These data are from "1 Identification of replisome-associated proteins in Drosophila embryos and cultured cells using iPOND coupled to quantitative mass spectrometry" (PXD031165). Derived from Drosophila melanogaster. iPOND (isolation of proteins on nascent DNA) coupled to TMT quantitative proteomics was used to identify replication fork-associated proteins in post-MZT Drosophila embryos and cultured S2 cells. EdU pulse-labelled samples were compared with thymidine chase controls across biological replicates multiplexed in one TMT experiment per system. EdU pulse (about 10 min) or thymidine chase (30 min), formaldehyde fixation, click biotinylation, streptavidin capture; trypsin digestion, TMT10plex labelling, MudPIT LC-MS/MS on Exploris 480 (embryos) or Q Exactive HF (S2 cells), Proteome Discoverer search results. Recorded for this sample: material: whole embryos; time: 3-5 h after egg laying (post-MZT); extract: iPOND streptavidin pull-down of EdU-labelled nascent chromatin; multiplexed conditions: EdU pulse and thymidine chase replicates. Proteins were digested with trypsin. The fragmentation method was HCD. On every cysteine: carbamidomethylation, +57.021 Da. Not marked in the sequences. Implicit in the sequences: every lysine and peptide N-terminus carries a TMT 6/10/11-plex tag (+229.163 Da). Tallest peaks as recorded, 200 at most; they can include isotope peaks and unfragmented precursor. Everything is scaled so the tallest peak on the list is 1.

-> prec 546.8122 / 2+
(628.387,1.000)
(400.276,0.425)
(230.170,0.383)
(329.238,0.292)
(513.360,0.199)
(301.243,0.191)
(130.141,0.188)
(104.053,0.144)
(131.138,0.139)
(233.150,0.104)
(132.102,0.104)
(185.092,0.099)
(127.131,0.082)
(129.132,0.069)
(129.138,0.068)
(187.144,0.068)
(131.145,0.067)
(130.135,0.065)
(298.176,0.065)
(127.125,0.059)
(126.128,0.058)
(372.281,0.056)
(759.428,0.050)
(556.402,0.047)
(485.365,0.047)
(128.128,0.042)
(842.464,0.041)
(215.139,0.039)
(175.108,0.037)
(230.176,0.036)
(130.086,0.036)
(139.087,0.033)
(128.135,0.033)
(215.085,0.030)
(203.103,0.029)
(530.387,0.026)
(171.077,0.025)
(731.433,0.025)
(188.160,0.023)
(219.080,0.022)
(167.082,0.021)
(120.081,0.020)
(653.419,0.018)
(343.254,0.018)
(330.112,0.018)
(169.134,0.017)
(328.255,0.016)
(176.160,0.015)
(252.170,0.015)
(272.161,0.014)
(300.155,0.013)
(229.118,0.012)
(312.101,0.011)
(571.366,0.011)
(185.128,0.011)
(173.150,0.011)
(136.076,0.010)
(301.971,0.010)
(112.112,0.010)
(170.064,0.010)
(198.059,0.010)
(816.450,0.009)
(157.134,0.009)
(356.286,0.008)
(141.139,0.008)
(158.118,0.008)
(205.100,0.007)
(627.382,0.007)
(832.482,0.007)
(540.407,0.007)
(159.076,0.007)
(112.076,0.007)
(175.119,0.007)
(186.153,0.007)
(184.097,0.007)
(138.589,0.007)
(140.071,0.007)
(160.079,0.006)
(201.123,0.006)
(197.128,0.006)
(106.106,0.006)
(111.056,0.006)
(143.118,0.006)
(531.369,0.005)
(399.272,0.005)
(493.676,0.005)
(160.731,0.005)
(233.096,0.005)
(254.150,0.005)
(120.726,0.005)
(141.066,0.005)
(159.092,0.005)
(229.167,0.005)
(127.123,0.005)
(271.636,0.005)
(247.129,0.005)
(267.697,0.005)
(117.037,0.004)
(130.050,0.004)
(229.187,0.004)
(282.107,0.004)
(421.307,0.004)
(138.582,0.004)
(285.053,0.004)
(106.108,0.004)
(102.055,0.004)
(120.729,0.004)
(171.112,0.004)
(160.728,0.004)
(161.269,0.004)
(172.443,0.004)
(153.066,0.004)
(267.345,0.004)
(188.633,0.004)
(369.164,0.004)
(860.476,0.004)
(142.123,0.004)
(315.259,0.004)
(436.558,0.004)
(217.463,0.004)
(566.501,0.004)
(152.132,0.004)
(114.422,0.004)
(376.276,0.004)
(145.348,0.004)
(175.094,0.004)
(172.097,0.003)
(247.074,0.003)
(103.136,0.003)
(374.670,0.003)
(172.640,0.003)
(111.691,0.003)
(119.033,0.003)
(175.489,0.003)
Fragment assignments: 132.102 [y1], 233.150 [y2], 329.238 [b1], 400.276 [b2], 513.360 [b3], 628.387 [b4], 759.428 [b5], 860.476 [b6], 215.139 [y2-H2O], 842.464 [b6-H2O], 301.243 [a1], 372.281 [a2], 485.365 [a3], 731.433 [a5], 832.482 [a6], 157.134 [internal AL-CO], 175.108 [internal TT-CO], 185.092 [internal TT-H2O], 185.128 [internal AL], 201.123 [internal LD-CO], 203.103 [internal TT], 205.100 [internal MT-CO], 215.085 [internal MT-H2O], 219.080 [internal DM-CO], 229.118 [internal LD], 233.096 [internal MT], 247.074 [internal DM], 300.155 [internal ALD], 104.053 [imm. M], 230.170 [whole tag], 126.128 [reporter], 127.123 [reporter], 127.125 [reporter], 127.131 [reporter], 128.128 [reporter], 128.135 [reporter], 129.132 [reporter], 129.138 [reporter], 130.135 [reporter], 130.141 [reporter], 131.138 [reporter], 131.145 [reporter]
First choice: VALDMTTL [99%]
Modifications: only the fixed ones; Calculated monoisotopic mass: 1091.6099 Da; Precursor error: -0.1 ppm; Intensity explained: 82%; Bonds covered: 7 of 7; Precursor neutral mass: 1091.610 Da; Cleavage: one end was not made by the enzyme; Stretches of unproven order: none